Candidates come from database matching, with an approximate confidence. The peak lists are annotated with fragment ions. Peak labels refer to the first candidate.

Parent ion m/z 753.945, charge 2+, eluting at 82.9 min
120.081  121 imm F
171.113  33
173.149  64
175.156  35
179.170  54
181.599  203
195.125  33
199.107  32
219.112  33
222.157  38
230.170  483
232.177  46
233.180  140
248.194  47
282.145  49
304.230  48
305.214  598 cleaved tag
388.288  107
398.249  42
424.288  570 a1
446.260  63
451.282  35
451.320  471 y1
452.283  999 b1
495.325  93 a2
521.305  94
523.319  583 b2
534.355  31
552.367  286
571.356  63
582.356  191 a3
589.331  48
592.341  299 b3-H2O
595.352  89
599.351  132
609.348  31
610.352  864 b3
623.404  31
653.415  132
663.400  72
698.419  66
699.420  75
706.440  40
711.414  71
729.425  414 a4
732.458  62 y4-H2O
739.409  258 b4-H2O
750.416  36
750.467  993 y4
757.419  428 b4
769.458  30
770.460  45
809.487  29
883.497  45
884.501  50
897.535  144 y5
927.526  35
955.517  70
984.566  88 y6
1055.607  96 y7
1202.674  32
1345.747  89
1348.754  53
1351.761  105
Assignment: (tmtpro)-FASFLDAK(tmtpro)
Probability: 75%
Likely also present: (tmtpro)-FFVANTAK(tmtpro) (2+), giving b2 599.351, y3 623.404, b3 698.419, b4 769.458, b5 883.497

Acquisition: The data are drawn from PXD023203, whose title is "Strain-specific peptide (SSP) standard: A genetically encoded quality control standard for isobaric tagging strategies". The sample is from Mus musculus. Sample details: material: liver; mixed channels: liver from 8 mouse strains (129S1/SvImJ, A/J, C57BL/6J, CAST/EiJ, NOD/ShiLtJ, NZO/HlLtJ, PWK/PhJ, WSB/EiJ). Digestion enzyme: trypsin. Instrument: Orbitrap Eclipse; fragmentation: HCD.